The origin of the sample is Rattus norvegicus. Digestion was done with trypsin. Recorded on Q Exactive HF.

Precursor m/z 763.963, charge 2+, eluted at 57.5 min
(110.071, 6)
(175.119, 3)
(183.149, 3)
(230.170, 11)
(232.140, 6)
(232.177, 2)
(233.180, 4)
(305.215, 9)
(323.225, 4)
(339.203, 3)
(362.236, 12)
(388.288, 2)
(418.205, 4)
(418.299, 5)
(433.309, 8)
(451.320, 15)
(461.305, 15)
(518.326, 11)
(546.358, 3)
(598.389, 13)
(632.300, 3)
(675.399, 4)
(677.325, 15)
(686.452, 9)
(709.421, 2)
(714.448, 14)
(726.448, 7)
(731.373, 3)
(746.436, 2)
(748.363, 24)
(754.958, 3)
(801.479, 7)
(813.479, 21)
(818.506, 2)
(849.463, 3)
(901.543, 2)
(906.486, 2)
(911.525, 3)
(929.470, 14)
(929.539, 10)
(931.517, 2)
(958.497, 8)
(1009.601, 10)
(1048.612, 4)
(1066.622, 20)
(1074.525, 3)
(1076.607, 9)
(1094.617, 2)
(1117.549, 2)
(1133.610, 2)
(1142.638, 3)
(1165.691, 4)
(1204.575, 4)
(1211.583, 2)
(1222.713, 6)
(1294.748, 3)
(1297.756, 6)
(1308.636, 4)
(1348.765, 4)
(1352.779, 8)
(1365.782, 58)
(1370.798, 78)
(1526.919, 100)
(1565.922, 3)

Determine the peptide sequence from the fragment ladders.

Precursor: m/z 763.963; charge: 2+; neutral mass: 1525.911 Da.

y series (read from the C-terminus; start 19.018, water plus a proton):
y1 451.320: +432.302 = K(+304.21)
y2 598.389: +147.069 = F
y3 726.448: +128.059 = Q
y4 813.479: +87.031 = S
y6 1009.601: +196.122 = tentatively P + V, order unknown
y7 1066.622: +57.021 = G
y8 1165.691: +99.069 = V
Final y -> MH+: 361.23 = G with the terminal +304.21

From the N-terminus, the b series, with one proton (1.007) as its origin:
b1 362.236: +361.229 = G with the terminal +304.21
b2 461.305: +99.069 = V
b3 518.326: +57.021 = G
b5 714.448: +196.122 = tentatively P + V, order unknown
b6 801.479: +87.031 = S
b7 929.539: +128.060 = Q
b8 1076.607: +147.068 = F
Step from the last b ion to MH+ less water: 432.30 = K(+304.21)

That gives [TMTpro]-GVG(196.122 Da)SQFK[TMTpro]; these steps do not settle the rest.

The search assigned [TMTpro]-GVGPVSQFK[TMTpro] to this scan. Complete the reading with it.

196.122: PV, 196.121 by calculation
The peptide's calculated mass is 1525.911 Da.

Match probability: 99%
Marked peaks:
intact tag 305.215
b1 362.236
a2 433.309
y1 451.320
b2 461.305
b3 518.326
y2 598.389
a5 686.452
y3-17 709.421
b5 714.448
y3 726.448
precursor-18(2+) 754.958
b6 801.479
y4 813.479
a7 901.543
b7-18 911.525
b7 929.539
y6 1009.601
y7-18 1048.612
y7 1066.622
b8 1076.607
y8 1165.691
precursor 1526.919